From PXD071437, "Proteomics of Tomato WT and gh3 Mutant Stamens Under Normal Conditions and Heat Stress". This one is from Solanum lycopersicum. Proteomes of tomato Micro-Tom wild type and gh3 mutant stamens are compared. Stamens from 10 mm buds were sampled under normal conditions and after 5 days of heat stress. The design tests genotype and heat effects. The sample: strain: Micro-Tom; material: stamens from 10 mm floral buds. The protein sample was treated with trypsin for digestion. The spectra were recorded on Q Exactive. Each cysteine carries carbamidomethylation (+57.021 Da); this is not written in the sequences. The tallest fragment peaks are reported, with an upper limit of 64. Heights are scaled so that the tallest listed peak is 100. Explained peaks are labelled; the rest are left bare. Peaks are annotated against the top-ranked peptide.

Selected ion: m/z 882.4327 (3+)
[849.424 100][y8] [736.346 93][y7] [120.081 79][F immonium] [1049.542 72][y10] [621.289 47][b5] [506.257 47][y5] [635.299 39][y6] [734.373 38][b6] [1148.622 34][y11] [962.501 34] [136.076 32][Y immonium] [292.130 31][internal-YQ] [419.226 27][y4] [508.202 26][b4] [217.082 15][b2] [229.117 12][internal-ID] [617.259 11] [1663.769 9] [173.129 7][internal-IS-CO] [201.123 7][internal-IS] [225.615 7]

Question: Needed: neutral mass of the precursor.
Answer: It is 2644.276 Da, since (m/z − 1.00728) × 3 gives that value.

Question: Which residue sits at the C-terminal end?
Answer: Lysine, K.

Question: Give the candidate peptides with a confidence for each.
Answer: TDYQLIDISEDGFVSLLTESGNTK
Estimated probability: 0.99

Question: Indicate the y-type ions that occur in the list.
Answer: y4, y5, y6, y7, y8, y10 and y11.

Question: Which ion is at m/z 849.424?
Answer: Ion y8 is the peak at m/z 849.424: the last 8 residues (LTESGNTK), charge 1+.

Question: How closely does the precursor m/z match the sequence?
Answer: Theoretical m/z 882.4325; mass error +0.3 ppm.